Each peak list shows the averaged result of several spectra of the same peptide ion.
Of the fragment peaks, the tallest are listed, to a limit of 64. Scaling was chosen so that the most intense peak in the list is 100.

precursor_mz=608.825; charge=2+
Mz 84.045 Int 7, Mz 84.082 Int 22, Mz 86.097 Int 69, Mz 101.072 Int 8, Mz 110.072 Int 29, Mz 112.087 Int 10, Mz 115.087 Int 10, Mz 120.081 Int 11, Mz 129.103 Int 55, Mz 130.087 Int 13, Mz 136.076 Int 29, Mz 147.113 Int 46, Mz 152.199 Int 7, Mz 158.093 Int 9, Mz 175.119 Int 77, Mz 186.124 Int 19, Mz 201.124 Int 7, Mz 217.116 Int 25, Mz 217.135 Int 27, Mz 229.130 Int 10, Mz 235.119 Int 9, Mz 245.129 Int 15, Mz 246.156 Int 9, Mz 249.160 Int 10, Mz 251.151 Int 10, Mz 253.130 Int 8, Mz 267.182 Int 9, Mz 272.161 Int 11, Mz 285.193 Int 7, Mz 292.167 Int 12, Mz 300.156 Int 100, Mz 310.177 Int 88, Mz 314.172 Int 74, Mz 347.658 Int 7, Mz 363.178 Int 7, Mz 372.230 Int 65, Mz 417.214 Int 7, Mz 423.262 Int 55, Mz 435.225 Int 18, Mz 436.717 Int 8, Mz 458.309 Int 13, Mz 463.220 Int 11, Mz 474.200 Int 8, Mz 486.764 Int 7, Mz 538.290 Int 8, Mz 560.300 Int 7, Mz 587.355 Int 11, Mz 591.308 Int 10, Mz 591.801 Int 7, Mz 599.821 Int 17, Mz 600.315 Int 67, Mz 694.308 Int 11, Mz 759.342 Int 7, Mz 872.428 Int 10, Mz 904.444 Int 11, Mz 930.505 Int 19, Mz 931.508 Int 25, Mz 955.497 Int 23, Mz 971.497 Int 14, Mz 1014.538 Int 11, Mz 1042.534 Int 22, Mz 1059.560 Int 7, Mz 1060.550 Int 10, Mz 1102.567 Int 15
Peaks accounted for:
| m/z | ion |
|---|---|
| 84.045 | imm E-H2O |
| 86.097 | imm L/I |
| 112.087 | imm R-NH3 |
| 120.081 | imm F |
| 158.093 | y(1)-NH3 |
| 175.119 | y(1) |
| 217.135 | a(2) |
| 229.130 | y(2)-NH3 |
| 245.129 | b(2) |
| 246.156 | y(2) |
| 372.230 | y(6)++ |
| 436.717 | b(7)++ |
| 458.309 | y(4) |
| 474.200 | b(4) |
| 486.764 | y(8)++ |
| 560.300 | y(9)++ |
| 587.355 | y(5) |
| 599.821 | precursor-H2O++ |
| 600.315 | precursor-NH3++ |
| 759.342 | b(6) |
| 872.428 | b(7) |
| 955.497 | y(8)-NH3 |
| 971.497 | b(8) |
| 1014.538 | a(9) |
| 1042.534 | b(9) |
| 1102.567 | y(9)-NH3 |
ID: PFNDRELVAR
Confidence: 0.99
Molecular formula: C53H85N17O16
Explained intensity: 40%

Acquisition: The material is from Escherichia coli. Precursor fragmentation: HCD.